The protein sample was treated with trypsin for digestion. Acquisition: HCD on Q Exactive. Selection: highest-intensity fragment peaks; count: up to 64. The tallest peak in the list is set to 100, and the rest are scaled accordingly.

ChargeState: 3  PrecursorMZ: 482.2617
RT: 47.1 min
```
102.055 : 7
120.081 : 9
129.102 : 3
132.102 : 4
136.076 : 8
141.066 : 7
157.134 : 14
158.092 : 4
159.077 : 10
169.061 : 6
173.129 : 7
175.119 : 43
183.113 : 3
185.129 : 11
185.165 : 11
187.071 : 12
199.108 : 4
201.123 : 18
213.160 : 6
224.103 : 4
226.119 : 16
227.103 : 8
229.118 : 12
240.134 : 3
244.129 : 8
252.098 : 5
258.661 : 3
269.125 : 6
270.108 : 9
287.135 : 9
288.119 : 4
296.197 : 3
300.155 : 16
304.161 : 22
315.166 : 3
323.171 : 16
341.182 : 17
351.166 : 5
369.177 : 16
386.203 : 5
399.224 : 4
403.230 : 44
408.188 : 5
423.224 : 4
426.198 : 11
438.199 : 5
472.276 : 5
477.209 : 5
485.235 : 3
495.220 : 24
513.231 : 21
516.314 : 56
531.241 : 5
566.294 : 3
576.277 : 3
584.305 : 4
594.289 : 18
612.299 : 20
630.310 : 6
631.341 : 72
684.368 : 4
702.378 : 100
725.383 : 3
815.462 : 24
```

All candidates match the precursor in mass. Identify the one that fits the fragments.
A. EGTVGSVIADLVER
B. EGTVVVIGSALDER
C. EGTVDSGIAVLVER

(A)
The number of matched b and y ions is 12 for A, 4 for B and 8 for C.

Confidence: very high
Annotation: 102.055 is a1, 157.134 is internal-IA-CO, 158.092 is y1-NH3, 159.077 is a2, 169.061 is b2-H2O, 173.129 is internal-TV-CO, 175.119 is y1, 183.113 is internal-TV-H2O, 185.129 is internal-IA, 185.165 is internal-VI-CO, 187.071 is b2, 201.123 is internal-TV, 213.160 is internal-VI, 226.119 is internal-VGS-H2O, 229.118 is internal-DL, 244.129 is internal-VGS, 258.661 is y4 2+, 270.108 is b3-H2O, 287.135 is y2-NH3, 288.119 is b3, 300.155 is internal-IAD, 304.161 is y2, 315.166 is internal-GTVG, 369.177 is b4-H2O, 386.203 is y3-NH3, 399.224 is internal-VIAD, 403.230 is y3, 426.198 is b5-H2O, 513.231 is b6-H2O, 516.314 is y4, 531.241 is b6, 612.299 is b7-H2O, 630.310 is b7, 631.341 is y5, 684.368 is y6-H2O, 702.378 is y6, 725.383 is b8-H2O, 815.462 is y7